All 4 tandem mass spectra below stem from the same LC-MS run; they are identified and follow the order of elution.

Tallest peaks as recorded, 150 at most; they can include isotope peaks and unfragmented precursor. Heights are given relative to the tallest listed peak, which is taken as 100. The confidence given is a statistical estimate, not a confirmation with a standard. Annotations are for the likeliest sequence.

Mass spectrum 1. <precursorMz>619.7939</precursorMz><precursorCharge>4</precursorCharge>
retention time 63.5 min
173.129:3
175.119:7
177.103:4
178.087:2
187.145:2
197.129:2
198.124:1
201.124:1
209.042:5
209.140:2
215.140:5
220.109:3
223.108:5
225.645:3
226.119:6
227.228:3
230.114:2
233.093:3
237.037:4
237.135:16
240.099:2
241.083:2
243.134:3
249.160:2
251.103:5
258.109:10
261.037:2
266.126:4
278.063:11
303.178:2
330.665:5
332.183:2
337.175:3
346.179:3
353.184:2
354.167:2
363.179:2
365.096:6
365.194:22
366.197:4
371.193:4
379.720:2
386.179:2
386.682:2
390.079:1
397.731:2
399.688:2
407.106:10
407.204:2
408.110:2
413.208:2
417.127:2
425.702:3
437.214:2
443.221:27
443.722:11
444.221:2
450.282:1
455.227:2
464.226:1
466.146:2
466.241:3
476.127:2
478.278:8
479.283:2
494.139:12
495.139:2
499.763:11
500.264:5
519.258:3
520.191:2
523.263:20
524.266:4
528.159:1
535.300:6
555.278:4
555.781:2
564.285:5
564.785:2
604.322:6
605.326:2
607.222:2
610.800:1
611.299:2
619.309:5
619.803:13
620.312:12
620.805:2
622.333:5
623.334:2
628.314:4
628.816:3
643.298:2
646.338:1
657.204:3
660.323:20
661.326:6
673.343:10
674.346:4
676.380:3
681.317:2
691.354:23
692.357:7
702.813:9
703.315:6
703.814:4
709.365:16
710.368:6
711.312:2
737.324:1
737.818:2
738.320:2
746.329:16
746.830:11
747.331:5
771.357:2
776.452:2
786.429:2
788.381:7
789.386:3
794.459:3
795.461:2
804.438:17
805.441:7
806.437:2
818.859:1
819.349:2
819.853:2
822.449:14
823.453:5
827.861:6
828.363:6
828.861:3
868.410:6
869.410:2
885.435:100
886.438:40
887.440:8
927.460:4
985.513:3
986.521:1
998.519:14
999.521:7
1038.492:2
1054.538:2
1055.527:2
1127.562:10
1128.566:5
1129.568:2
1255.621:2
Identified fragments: {"173.129": "SL-CO internal", "175.119": "y1", "198.124": "PQ-CO internal", "201.124": "SL internal", "209.042": "SC[+45.9877]-CO internal", "209.140": "a2", "215.140": "EL-CO internal", "223.108": "YS-CO internal", "226.119": "PQ internal", "230.114": "QE-CO internal", "233.093": "YS-H2O internal", "237.037": "SC[+45.9877] internal", "237.135": "b2", "240.099": "QE-H2O internal", "243.134": "EL internal", "251.103": "YS internal", "258.109": "QE internal", "266.126": "HQ internal", "278.063": "C[+45.9877]Q internal", "303.178": "y2", "330.665": "y5++", "346.179": "b7-H2O++", "353.184": "QEL-H2O internal", "363.179": "PQH internal", "365.096": "SC[+45.9877]Q internal", "365.194": "b3", "366.197": "b3 isotope", "371.193": "QEL internal", "386.179": "y6-NH3++", "386.682": "y6-NH3++ isotope", "407.106": "C[+45.9877]QE internal", "408.110": "C[+45.9877]QE internal isotope", "443.221": "y7++", "443.722": "y7++ isotope", "444.221": "y7++ 2nd isotope", "450.282": "a4", "466.241": "y3", "478.278": "b4", "479.283": "b4 isotope", "494.139": "SC[+45.9877]QE internal", "495.139": "SC[+45.9877]QE internal isotope", "499.763": "y8++", "500.264": "y8++ isotope", "520.191": "C[+45.9877]QEL internal", "523.263": "y4", "524.266": "y4 isotope", "528.159": "YSC[+45.9877]Q internal", "535.300": "b5", "555.278": "y9-H2O++", "555.781": "y9-H2O++ isotope", "564.285": "y9++", "564.785": "y9++ isotope", "604.322": "b6-H2O", "605.326": "b6-H2O isotope", "622.333": "b6", "623.334": "b6 isotope", "628.314": "y10++", "628.816": "y10++ isotope", "643.298": "y5-NH3", "660.323": "y5", "661.326": "y5 isotope", "691.354": "b7-H2O", "692.357": "b7-H2O isotope", "702.813": "y11++", "703.315": "y11++ isotope", "703.814": "y11++ 2nd isotope", "709.365": "b7", "710.368": "b7 isotope", "737.324": "y12-H2O++", "737.818": "y12-NH3++", "738.320": "y12-NH3++ isotope", "746.329": "y12++", "746.830": "y12++ isotope", "747.331": "y12++ 2nd isotope", "771.357": "y6-NH3", "788.381": "y6", "789.386": "y6 isotope", "794.459": "a8", "795.461": "a8 isotope", "804.438": "b8-H2O", "805.441": "b8-H2O isotope", "806.437": "b8-H2O 2nd isotope", "818.859": "y13-H2O++", "819.349": "y13-NH3++", "819.853": "y13-NH3++ isotope", "822.449": "b8", "823.453": "b8 isotope", "827.861": "y13++", "828.363": "y13++ isotope", "828.861": "y13++ 2nd isotope", "868.410": "y7-NH3", "869.410": "y7-NH3 isotope", "885.435": "y7", "886.438": "y7 isotope", "887.440": "y7 2nd isotope", "985.513": "b9", "986.521": "b9 isotope", "998.519": "y8", "999.521": "y8 isotope", "1054.538": "b10-H2O", "1055.527": "b10-NH3", "1127.562": "y9", "1128.566": "y9 isotope", "1129.568": "y9 2nd isotope", "1255.621": "y10"}
Plausible peptides:
#1 VHQIGSSLYSC[+45.9877]QELPQHGYQR: fairly confident
Protein: Wu:fi42e03 (wu:fi42e03, F1QPC7)
Protein positions: 478-498
Neutral mass: 2475.146 Da

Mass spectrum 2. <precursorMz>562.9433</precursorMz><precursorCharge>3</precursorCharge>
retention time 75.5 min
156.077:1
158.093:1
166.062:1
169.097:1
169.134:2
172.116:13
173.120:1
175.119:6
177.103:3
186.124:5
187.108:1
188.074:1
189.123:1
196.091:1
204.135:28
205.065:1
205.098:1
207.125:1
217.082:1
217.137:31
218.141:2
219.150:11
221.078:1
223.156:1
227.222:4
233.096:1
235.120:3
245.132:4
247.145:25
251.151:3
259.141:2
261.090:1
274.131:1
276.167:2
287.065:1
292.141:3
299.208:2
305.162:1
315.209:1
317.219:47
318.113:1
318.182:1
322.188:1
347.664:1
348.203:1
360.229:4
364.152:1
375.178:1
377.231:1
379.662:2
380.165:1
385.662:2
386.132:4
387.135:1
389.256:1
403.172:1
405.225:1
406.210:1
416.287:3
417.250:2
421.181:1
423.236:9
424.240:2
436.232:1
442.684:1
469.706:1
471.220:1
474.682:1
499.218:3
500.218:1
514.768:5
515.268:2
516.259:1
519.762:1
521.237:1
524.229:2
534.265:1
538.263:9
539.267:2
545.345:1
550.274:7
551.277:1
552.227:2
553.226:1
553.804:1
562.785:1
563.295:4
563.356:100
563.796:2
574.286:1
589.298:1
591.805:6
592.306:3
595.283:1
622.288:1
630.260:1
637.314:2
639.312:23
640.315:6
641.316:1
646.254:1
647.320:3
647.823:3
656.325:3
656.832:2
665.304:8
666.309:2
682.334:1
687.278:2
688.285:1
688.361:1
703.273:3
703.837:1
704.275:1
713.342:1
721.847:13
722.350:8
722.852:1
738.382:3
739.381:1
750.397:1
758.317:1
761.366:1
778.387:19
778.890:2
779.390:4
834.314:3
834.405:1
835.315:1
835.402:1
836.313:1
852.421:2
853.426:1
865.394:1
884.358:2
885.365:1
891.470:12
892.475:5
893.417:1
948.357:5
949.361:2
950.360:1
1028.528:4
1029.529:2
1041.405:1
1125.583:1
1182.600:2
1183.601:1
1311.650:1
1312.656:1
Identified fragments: {"158.093": "y1-NH3", "175.119": "y1", "217.137": "a2", "218.141": "a2 isotope", "245.132": "b2", "292.141": "GPH internal", "305.162": "y2-NH3", "318.113": "MEG internal", "322.188": "y2", "348.203": "PHL internal", "405.225": "GPHL internal", "421.181": "EGPH internal", "436.232": "y3", "514.768": "y8++", "515.268": "y8++ isotope", "550.274": "y4", "551.277": "y4 isotope", "591.805": "y10++", "592.306": "y10++ isotope", "647.320": "y11-H2O++", "647.823": "y11-H2O++ isotope", "656.325": "y11++", "656.832": "y11++ isotope", "665.304": "y5", "666.309": "y5 isotope", "721.847": "y12++", "722.350": "y12++ isotope", "722.852": "y12++ 2nd isotope", "761.366": "y6-NH3", "778.387": "y6", "779.390": "y6 isotope", "891.470": "y7", "892.475": "y7 isotope", "1028.528": "y8", "1029.529": "y8 isotope", "1125.583": "y9", "1182.600": "y10", "1183.601": "y10 isotope", "1311.650": "y11", "1312.656": "y11 isotope"}
Plausible peptides:
#1 MIMEGPHLLDNNFR: confident
Monoisotopic mass: 1685.8018 Da
Protein: Zona pellucida sperm-binding protein 3 (zp3a.2, Q5TYP2)
Protein positions: 30-43
Neutral mass: 1685.808 Da

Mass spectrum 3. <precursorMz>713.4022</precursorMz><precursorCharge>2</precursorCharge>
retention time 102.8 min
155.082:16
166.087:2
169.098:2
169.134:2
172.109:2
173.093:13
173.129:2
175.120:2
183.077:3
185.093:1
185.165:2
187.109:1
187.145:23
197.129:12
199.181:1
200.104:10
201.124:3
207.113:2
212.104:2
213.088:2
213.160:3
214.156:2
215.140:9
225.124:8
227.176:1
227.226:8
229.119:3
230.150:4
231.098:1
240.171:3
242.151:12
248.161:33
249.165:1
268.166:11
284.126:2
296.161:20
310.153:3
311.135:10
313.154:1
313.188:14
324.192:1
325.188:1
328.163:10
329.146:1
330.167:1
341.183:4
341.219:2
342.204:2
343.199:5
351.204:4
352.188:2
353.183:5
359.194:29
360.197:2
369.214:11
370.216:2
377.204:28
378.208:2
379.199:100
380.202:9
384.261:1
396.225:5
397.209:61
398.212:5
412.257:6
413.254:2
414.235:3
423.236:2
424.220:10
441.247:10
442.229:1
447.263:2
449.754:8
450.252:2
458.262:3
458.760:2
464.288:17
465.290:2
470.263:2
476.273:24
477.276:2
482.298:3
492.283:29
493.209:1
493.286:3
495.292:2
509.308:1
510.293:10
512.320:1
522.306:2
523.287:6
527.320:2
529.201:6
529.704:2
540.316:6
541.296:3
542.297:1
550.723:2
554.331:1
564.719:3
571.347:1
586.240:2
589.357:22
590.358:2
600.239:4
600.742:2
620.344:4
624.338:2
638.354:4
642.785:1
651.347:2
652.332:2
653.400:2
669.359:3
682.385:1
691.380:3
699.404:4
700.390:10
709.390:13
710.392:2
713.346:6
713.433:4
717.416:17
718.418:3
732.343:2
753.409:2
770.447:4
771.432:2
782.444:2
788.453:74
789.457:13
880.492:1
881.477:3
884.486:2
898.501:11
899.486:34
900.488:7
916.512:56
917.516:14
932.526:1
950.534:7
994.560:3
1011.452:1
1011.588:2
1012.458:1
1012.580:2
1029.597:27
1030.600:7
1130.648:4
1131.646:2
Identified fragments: {"155.082": "AT-H2O internal", "172.109": "QA-CO internal", "173.093": "AT internal", "185.165": "LV-CO internal", "187.145": "TL-CO internal", "197.129": "a2", "200.104": "QA internal", "201.124": "VE-CO internal", "207.113": "b2-H2O", "213.088": "ET-H2O internal", "213.160": "LV internal", "214.156": "LQ-CO internal", "215.140": "TL internal", "225.124": "b2", "229.119": "VE internal", "230.150": "y2-H2O", "231.098": "ET internal", "242.151": "LQ internal", "248.161": "y2", "249.165": "y2 isotope", "268.166": "a3", "296.161": "b3", "313.188": "LQA internal", "324.192": "LVE-H2O internal", "325.188": "TLQ-H2O internal", "328.163": "QAQ internal", "330.167": "VET internal", "341.219": "QLV internal", "342.204": "LVE internal", "343.199": "TLQ internal", "359.194": "y3-H2O", "360.197": "y3-H2O isotope", "369.214": "a4", "370.216": "a4 isotope", "377.204": "y3", "378.208": "y3 isotope", "379.199": "b4-H2O", "380.202": "b4-H2O isotope", "397.209": "b4", "398.212": "b4 isotope", "412.257": "AQLV internal", "414.235": "ATLQ internal", "441.247": "LQAQ internal", "449.754": "y8-H2O++", "450.252": "y8-H2O++ isotope", "458.262": "y4-H2O", "470.263": "QLVE internal", "476.273": "y4", "477.276": "y4 isotope", "482.298": "a5", "492.283": "b5-H2O", "493.286": "b5-H2O isotope", "510.293": "b5", "571.347": "y5-H2O", "589.357": "y5", "590.358": "y5 isotope", "620.344": "b6-H2O", "638.354": "b6", "691.380": "b7-H2O", "699.404": "y6-H2O", "700.390": "y6-NH3", "709.390": "b7", "710.392": "b7 isotope", "717.416": "y6", "718.418": "y6 isotope", "770.447": "y7-H2O", "771.432": "y7-NH3", "788.453": "y7", "789.457": "y7 isotope", "898.501": "y8-H2O", "899.486": "y8-NH3", "900.488": "y8-NH3 isotope", "916.512": "y8", "917.516": "y8 isotope", "932.526": "b9-H2O", "950.534": "b9", "1011.588": "y9-H2O", "1029.597": "y9", "1030.600": "y9 isotope", "1130.648": "y10", "1131.646": "y10 isotope"}
Plausible peptides:
#1 (pyro)-QLATLQAQLVETK: confident
Monoisotopic mass: 1424.7875 Da
Protein: Myosin-10 isoform X1 (myh10, A0A8M3BA62)
Protein positions: 1406-1418
Neutral mass: 1424.790 Da

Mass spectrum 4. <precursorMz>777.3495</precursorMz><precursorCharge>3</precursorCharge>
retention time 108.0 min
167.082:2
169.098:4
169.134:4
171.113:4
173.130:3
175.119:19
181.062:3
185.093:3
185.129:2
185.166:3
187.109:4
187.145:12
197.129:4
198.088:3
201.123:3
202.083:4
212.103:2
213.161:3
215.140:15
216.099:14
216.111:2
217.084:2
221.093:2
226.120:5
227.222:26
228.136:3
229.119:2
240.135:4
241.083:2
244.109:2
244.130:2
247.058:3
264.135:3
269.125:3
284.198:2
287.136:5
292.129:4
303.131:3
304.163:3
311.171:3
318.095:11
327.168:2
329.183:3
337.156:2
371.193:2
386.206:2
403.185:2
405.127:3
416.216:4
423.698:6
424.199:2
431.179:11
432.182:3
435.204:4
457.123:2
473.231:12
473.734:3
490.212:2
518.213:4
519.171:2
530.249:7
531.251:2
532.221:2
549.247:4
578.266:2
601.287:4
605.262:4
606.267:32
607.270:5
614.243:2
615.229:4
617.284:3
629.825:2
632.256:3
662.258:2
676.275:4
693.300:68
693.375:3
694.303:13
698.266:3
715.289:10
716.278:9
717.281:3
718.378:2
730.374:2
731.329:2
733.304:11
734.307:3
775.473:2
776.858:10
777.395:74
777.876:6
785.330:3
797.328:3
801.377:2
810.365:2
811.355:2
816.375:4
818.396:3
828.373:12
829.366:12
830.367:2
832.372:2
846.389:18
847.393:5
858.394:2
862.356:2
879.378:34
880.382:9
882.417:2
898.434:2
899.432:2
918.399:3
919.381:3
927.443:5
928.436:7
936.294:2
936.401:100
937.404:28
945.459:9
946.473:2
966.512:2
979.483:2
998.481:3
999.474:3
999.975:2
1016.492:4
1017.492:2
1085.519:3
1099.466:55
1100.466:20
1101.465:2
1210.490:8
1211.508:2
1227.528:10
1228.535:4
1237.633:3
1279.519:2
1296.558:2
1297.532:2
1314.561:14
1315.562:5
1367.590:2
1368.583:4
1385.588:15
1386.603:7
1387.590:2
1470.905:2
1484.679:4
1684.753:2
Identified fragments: {"167.082": "SP-H2O internal", "171.113": "VA internal", "175.119": "y1", "185.093": "SP internal", "185.129": "AL internal", "185.166": "LV-CO internal", "187.145": "a2", "197.129": "b2-H2O", "198.088": "TN-H2O internal", "202.083": "NS internal", "213.161": "LV internal", "215.140": "b2", "216.099": "TN internal", "221.093": "YG internal", "244.109": "GW internal", "247.058": "PC[+45.9877] internal", "264.135": "QY-CO internal", "284.198": "ALV internal", "287.136": "y2-NH3", "292.129": "QY internal", "303.131": "TNS internal", "304.163": "y2", "311.171": "b3-H2O", "318.095": "PC[+45.9877]A internal", "329.183": "b3", "386.206": "VASQ internal", "405.127": "SPC[+45.9877]A internal", "416.216": "b4", "431.179": "PC[+45.9877]AL internal", "432.182": "PC[+45.9877]AL internal isotope", "435.204": "y3", "530.249": "PC[+45.9877]ALV internal", "531.251": "PC[+45.9877]ALV internal isotope", "532.221": "y4-NH3", "549.247": "y4", "601.287": "PC[+45.9877]ALVA internal", "605.262": "y10-H2O++", "606.267": "y5", "607.270": "y5 isotope", "662.258": "b6", "676.275": "y6-NH3", "693.300": "y6", "694.303": "y6 isotope", "715.289": "b7-H2O", "716.278": "b7-NH3", "717.281": "b7-NH3 isotope", "733.304": "b7", "734.307": "b7 isotope", "818.396": "a8", "828.373": "b8-H2O", "829.366": "b8-NH3", "830.367": "b8-NH3 isotope", "846.389": "b8", "847.393": "b8 isotope", "862.356": "y7-NH3", "879.378": "y7", "880.382": "y7 isotope", "918.399": "y8-H2O", "919.381": "y8-NH3", "927.443": "b9-H2O", "928.436": "b9-NH3", "936.401": "y8", "937.404": "y8 isotope", "945.459": "b9", "998.481": "b10-H2O", "1016.492": "b10", "1017.492": "b10 isotope", "1085.519": "b11-H2O", "1099.466": "y9", "1100.466": "y9 isotope", "1101.465": "y9 2nd isotope", "1210.490": "y10-NH3", "1227.528": "y10", "1228.535": "y10 isotope", "1296.558": "y11-H2O", "1297.532": "y11-NH3", "1314.561": "y11", "1315.562": "y11 isotope", "1367.590": "y12-H2O", "1385.588": "y12", "1386.603": "y12 isotope", "1484.679": "y13"}
Plausible peptides:
#1 LTNSPC[+45.9877]ALVASQYGWSGNMER: fairly confident
Protein: Endoplasmin (hsp90b1, Q7T3L3)
Protein positions: 640-660
Neutral mass: 2329.027 Da

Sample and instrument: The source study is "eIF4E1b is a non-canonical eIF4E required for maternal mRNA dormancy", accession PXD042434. The biological source of the sample is Danio rerio. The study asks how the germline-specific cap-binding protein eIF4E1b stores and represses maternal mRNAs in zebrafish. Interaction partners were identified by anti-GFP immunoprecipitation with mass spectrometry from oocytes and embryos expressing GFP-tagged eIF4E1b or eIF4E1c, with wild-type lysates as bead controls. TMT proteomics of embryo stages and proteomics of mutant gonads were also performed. Cleaved with trypsin. Peptide fragmentation: HCD.